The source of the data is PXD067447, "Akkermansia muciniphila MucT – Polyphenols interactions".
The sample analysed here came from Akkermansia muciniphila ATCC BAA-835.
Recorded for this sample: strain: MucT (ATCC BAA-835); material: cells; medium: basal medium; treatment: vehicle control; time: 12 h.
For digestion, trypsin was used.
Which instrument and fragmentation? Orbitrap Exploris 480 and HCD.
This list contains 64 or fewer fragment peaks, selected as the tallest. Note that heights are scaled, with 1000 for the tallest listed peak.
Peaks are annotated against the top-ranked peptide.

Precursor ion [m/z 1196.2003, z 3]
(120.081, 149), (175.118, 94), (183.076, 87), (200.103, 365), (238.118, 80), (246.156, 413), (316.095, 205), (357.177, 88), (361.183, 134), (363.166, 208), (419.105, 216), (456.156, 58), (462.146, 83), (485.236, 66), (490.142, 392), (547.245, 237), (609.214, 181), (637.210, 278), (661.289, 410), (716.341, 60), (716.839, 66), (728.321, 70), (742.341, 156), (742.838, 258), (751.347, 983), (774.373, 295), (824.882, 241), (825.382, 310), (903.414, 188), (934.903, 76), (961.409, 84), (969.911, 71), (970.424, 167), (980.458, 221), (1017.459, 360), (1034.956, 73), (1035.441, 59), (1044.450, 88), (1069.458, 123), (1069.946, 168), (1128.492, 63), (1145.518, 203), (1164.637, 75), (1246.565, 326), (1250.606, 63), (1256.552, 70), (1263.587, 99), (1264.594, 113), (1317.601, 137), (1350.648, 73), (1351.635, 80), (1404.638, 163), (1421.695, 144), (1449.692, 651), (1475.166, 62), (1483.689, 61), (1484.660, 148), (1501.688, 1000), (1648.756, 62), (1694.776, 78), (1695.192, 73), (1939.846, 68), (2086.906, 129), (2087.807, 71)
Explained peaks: 120.081 (immonium F), 175.118 (y1), 183.076 (b2-NH3), 200.103 (b2), 246.156 (y2), 316.095 (int(PCD)), 357.177 (int(NEI)), 361.183 (y3), 363.166 (b3), 419.105 (int(PCDC)), 485.236 (int(QNEI)), 490.142 (int(PCDCA)), 547.245 (y5), 637.210 (int(PCDCAF)), 661.289 (y6), 716.341 (b12-H2O++), 716.839 (b12-NH3++), 742.341 (y14-H2O++), 742.838 (y14-NH3++), 751.347 (y14++), 774.373 (y7), 824.882 (y15++), 825.382 (b14++), 903.414 (y8), 961.409 (b17-NH3++), 969.911 (b17++), 980.458 (b8), 1017.459 (y9), 1069.458 (y20++), 1128.492 (y10-NH3), 1145.518 (y10), 1246.565 (y11), 1263.587 (b10), 1264.594 (b10 iso1), 1317.601 (y12), 1404.638 (y13), 1421.695 (a12), 1449.692 (b12), 1483.689 (y14-H2O), 1484.660 (y14-NH3), 1501.688 (y14), 1648.756 (y15)
Matches:
  AQYFEGQRPWSVPCDCAFPSATQNEINGEDAR (0.99)
PTMs: none; Theoretical neutral mass: 3585.5678 Da; Error: +3.2 ppm; Matched intensity: 84%; Protein match: Glutamate dehydrogenase (Amuc_2051, B2UP90); Measured neutral mass: 3585.579 Da